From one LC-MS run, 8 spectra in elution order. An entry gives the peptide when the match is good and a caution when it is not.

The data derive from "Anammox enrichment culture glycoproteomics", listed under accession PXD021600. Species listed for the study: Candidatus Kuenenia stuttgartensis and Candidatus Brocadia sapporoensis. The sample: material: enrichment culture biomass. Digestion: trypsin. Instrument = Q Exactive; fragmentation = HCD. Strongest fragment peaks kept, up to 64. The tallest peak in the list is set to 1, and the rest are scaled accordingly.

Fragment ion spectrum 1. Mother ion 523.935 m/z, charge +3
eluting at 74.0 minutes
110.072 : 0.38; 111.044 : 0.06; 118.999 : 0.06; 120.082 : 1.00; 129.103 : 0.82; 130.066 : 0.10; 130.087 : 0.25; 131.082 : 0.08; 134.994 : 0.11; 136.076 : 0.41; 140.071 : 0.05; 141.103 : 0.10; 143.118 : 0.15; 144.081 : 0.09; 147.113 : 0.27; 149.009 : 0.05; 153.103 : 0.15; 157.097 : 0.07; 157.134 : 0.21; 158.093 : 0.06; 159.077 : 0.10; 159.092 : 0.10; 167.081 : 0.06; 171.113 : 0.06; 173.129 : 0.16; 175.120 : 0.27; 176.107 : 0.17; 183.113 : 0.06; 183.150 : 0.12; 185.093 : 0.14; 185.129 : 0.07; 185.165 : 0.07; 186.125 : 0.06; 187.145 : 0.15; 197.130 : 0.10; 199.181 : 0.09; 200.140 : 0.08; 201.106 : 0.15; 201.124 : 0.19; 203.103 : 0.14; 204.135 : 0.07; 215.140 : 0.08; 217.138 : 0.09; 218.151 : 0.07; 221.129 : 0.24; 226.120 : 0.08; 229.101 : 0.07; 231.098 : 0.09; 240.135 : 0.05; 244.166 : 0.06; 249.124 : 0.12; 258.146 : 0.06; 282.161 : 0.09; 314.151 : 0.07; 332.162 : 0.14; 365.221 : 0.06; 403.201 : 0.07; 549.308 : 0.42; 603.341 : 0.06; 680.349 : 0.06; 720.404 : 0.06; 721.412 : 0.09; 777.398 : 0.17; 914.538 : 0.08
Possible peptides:
- FTTGLNGTPMPSFAK as its M+1 isotope - 0.98
Interpreted peaks: {"immonium F": 120.082, "y1-H2O": 129.103, "y1-NH3": 130.087, "y1": 147.113, "y3^2": 183.113, "y2-H2O": 200.140, "y2-NH3": 201.124, "y2": 218.151, "a2": 221.129, "b2": 249.124, "b3-H2O": 332.162, "y3": 365.221, "internal-PSFA": 403.201, "y5": 549.308, "y6": 680.349, "y7": 777.398}

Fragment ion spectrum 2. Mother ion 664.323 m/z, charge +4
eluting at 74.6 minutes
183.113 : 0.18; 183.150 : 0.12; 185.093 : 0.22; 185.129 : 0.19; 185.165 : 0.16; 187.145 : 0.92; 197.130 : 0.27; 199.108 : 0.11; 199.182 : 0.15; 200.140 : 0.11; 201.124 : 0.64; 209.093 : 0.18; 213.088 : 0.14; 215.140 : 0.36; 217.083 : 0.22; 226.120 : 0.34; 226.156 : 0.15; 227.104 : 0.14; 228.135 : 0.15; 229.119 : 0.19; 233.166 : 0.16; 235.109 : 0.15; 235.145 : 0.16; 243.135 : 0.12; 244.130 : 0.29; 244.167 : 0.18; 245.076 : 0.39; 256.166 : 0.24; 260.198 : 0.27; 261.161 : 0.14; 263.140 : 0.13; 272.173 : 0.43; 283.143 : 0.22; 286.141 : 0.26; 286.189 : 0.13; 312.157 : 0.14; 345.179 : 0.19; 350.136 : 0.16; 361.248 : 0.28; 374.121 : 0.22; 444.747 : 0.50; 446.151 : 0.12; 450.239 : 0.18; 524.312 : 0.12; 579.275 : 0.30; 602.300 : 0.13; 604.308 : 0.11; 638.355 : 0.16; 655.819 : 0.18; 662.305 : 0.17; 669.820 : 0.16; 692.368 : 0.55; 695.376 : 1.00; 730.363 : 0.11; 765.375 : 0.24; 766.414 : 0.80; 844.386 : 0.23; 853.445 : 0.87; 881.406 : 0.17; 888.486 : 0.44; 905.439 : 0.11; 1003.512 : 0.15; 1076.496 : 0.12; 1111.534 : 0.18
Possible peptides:
- DKTTTDNDGKYVFSDLSAGNYTLK as its M+1 isotope - 0.99
Interpreted peaks: {"b2-H2O": 226.120, "b2-NH3": 227.104, "b2": 244.130, "y2": 260.198, "b3": 345.179, "internal-FSD": 350.136, "y3": 361.248, "internal-TDND": 446.151, "y4": 524.312, "y5": 638.355, "b6": 662.305, "b12^2": 669.820, "y6": 695.376, "y7": 766.414, "b15^2": 844.386, "y8": 853.445, "b10": 1076.496}

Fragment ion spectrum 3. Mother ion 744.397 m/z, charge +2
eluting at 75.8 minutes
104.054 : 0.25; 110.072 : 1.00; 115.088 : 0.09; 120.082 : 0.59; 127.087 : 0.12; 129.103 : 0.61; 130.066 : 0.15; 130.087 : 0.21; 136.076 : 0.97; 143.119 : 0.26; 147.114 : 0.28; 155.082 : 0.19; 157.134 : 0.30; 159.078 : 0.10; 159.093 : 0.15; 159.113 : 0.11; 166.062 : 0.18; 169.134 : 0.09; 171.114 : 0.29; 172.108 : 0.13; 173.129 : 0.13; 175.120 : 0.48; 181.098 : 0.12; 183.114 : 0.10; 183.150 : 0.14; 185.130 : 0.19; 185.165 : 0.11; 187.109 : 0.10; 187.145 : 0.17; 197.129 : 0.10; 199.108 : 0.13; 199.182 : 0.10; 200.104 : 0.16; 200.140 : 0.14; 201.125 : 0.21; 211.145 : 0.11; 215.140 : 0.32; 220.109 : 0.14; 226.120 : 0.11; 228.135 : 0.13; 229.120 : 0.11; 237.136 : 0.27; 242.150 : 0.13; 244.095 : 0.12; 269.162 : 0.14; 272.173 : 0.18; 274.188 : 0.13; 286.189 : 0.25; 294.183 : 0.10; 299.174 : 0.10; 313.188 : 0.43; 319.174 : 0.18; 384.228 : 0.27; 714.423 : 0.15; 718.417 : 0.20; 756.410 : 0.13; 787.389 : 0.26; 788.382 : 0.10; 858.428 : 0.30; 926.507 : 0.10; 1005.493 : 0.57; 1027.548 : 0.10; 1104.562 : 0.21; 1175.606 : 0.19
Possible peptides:
- AIQAVFASWNNPR(me) - 0.75
- anything else - 0.25
Interpreted peaks: {"immonium F": 120.082, "a2": 157.134, "immonium W": 159.093, "y1-NH3": 172.108, "b2": 185.130, "y2-NH3": 269.162, "y2": 286.189, "internal-QAV": 299.174, "b3": 313.188, "b4": 384.228, "y6": 787.389, "y7": 858.428, "y8": 1005.493, "y9": 1104.562, "y10": 1175.606}

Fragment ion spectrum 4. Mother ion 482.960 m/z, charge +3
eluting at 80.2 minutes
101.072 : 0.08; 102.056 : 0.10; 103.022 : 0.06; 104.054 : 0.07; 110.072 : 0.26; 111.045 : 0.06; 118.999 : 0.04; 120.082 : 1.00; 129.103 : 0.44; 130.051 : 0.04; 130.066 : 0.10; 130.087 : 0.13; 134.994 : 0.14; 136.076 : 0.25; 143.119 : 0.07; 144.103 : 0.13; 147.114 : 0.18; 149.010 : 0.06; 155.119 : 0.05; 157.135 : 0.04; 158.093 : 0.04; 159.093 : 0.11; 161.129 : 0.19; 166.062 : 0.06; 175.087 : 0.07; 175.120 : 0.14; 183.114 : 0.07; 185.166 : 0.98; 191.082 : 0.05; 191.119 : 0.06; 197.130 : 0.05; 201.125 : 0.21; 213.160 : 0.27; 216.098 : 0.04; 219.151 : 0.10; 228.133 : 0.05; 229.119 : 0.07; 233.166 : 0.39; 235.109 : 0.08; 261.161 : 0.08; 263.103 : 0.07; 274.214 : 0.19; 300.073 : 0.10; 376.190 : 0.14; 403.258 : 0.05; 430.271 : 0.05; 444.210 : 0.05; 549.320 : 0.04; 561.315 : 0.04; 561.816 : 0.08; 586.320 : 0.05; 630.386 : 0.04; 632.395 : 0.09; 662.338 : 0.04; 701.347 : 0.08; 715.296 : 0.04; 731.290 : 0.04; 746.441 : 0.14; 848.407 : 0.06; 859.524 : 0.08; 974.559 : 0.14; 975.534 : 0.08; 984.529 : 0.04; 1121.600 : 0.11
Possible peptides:
- IVLFDLNTKE(me)LK - 0.45
- IVLFDLNTKELK(me) - 0.10
- anything else - 0.45
Same sequence; the site is what is uncertain.
Interpreted peaks (best match): {"immonium F": 120.082, "y1-H2O": 129.103, "y1-NH3": 130.087, "y1": 147.114, "a2": 185.166, "b2": 213.160, "internal-LFD": 376.190, "y3": 403.258, "y7^2": 430.271, "internal-DLNT": 444.210, "y9^2": 561.315, "y5": 632.395, "y6": 746.441, "y7": 859.524, "y8": 974.559, "y9": 1121.600}

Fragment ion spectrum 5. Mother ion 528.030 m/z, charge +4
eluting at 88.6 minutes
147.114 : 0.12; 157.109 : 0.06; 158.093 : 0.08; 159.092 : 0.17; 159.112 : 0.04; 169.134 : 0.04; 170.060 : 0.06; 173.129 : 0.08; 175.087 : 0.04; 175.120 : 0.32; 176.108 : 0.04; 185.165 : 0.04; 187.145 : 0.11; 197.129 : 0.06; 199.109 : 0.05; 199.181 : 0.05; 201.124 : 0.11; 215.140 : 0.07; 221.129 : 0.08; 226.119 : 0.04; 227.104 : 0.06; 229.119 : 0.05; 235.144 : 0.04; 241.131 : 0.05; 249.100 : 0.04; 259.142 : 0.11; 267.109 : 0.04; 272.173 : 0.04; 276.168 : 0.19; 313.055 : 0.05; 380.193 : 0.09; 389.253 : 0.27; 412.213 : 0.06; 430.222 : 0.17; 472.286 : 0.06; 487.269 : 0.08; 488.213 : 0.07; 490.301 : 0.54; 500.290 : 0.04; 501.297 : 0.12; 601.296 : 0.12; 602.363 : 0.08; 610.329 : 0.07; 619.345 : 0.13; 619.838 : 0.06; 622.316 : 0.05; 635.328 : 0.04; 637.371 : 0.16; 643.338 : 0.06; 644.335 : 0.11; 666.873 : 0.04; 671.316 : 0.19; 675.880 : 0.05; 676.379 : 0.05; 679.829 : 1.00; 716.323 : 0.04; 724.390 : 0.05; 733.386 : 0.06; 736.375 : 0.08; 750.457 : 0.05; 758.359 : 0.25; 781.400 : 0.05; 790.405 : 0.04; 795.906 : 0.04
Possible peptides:
- RWSVNDITRDDIFTLTR as its M+1 isotope - 0.99
Interpreted peaks: {"y1-H2O": 157.109, "y1-NH3": 158.093, "immonium W": 159.092, "y1": 175.120, "internal-IT-CO": 187.145, "internal-IT-H2O": 197.129, "internal-DI-CO": 201.124, "internal-IT": 215.140, "internal-DI": 229.119, "y2-NH3": 259.142, "y2": 276.168, "y3": 389.253, "b3-H2O": 412.213, "b3": 430.222, "y4-H2O": 472.286, "internal-TRDD": 488.213, "y4": 490.301, "y10-H2O^2": 610.329, "b10^2": 622.316, "y5": 637.371, "b5": 643.338, "b5 M+1": 644.335, "y11-H2O^2": 666.873, "b11-NH3^2": 671.316, "y11^2": 675.880, "y11^2 M+1": 676.379, "b11^2": 679.829, "y12-H2O^2": 724.390, "y12^2": 733.386, "b12^2": 736.375, "y6": 750.457, "b6": 758.359, "y13-H2O^2": 781.400, "y13^2": 790.405}

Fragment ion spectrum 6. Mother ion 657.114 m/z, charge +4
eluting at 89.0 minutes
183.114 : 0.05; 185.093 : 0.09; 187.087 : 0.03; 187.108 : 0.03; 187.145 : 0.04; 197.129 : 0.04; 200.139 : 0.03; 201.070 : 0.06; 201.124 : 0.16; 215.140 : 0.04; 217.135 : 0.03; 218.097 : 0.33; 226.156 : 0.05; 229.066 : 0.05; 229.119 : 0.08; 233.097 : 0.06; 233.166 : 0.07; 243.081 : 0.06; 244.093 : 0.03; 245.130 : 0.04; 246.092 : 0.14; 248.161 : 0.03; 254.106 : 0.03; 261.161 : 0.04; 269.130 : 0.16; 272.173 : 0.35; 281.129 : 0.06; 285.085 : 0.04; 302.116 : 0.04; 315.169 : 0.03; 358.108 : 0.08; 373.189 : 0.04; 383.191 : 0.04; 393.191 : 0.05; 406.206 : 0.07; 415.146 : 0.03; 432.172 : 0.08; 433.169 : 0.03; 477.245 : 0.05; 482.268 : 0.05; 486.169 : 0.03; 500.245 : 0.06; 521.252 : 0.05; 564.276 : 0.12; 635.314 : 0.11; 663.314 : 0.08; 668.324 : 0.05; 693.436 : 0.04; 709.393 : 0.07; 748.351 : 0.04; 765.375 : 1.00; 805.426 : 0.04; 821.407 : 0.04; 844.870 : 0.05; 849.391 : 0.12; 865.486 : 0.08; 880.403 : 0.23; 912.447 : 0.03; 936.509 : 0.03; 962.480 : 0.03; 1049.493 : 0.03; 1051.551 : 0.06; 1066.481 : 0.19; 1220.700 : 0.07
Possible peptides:
- ERVDYWLSVGAKPTETVASIFKK as its M+1 isotope - 0.75
- anything else - 0.25
Interpreted peaks: {"b2-NH3": 269.130, "b4": 500.245, "a5": 635.314, "b5": 663.314, "y6": 693.436, "b6": 849.391, "b7": 962.480, "b8": 1049.493, "y11": 1220.700}

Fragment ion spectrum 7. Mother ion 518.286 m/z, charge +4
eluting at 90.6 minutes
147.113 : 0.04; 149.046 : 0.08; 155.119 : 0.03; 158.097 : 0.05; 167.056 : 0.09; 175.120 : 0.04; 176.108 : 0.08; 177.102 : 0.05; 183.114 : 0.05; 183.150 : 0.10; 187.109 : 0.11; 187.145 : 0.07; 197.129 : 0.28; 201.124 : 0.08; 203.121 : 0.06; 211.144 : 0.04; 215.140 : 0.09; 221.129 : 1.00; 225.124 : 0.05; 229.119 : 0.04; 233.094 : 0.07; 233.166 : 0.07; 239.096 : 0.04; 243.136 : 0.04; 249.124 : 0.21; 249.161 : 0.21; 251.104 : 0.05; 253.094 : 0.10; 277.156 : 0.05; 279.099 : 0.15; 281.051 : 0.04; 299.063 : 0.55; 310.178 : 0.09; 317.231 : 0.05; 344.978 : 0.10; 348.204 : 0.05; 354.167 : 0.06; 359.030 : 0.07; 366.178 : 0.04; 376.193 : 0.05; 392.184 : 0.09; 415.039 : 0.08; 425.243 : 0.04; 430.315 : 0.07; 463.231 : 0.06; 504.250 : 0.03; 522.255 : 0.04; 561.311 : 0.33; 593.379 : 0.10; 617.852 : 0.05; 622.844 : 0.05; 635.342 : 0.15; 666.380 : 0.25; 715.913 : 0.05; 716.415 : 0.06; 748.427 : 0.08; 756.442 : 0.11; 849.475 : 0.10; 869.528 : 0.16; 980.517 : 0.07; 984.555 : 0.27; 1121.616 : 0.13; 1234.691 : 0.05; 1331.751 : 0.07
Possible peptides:
- TFLYDVPLHDLYYLK(me)R - 0.80
- TFLYDVPLHDLYYLKR(me) - 0.10
Same sequence; the site is what is uncertain.
Interpreted peaks (best match): {"y1": 175.120, "internal-PL-CO": 183.150, "internal-VP": 197.129, "internal-DL-CO": 201.124, "internal-PL": 211.144, "a2": 221.129, "internal-DL": 229.119, "b2": 249.124, "internal-LY-CO": 249.161, "internal-YD-CO": 251.104, "internal-HD": 253.094, "internal-LY": 277.156, "internal-YD": 279.099, "y2": 317.231, "internal-PLH": 348.204, "internal-LHD": 366.178, "internal-LYD": 392.184, "internal-DVPL": 425.243, "y3": 430.315, "internal-PLHD": 463.231, "y8^2": 561.311, "y4": 593.379, "y9^2": 617.852, "y10^2": 666.380, "y11^2": 715.913, "y11^2 M+1": 716.415, "y5": 756.442, "y6": 869.528, "y7": 984.555, "y8": 1121.616, "y9": 1234.691, "y10": 1331.751}

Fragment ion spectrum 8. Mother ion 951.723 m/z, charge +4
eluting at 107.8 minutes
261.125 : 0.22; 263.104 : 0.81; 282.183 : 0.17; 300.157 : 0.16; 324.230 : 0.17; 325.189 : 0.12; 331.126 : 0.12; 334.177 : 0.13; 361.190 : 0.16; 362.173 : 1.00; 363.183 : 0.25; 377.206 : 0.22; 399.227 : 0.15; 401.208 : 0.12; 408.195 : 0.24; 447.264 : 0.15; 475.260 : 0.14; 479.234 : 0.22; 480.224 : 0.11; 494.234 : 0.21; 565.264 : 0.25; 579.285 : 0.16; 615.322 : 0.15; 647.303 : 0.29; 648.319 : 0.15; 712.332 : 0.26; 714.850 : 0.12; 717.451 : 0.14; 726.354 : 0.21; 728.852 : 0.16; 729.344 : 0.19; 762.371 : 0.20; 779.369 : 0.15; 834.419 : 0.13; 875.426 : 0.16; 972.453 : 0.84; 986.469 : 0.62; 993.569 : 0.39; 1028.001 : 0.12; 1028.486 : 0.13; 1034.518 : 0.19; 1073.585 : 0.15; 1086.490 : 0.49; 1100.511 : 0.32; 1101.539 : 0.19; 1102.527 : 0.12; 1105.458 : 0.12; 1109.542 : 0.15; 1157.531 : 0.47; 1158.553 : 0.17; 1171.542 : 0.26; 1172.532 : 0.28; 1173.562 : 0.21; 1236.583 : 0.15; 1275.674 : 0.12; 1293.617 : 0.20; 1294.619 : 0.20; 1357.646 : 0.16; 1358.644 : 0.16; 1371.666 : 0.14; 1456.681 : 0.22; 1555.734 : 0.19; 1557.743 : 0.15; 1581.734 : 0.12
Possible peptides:
- FDVLGETPLLC(cam)NVHAEM(ox)AGYVLSLANPYFAMTDK as its M+1 isotope - 0.75
- FDVLGETPLLC(cam)N(deam)VHAEM(ox)AGYVLSLANPYFAMTDK - 0.05
- anything else - 0.20
A deamidated peptide is hard to tell from a heavier isotope of the unmodified one.
Interpreted peaks (best match): {"b2": 263.104, "internal-LGE": 300.157, "internal-PLL": 324.230, "a3": 334.177, "b3": 362.173, "y3": 363.183, "internal-VLGE": 399.227, "internal-PYF": 408.195, "a4": 447.264, "b4": 475.260, "internal-PYFA": 479.234, "y4": 494.234, "y5": 565.264, "y6": 712.332, "b7": 762.371, "y8": 972.453, "y9": 1086.490, "y10": 1157.531, "b21-NH3^2": 1158.553, "y12": 1357.646, "y12 M+1": 1358.644}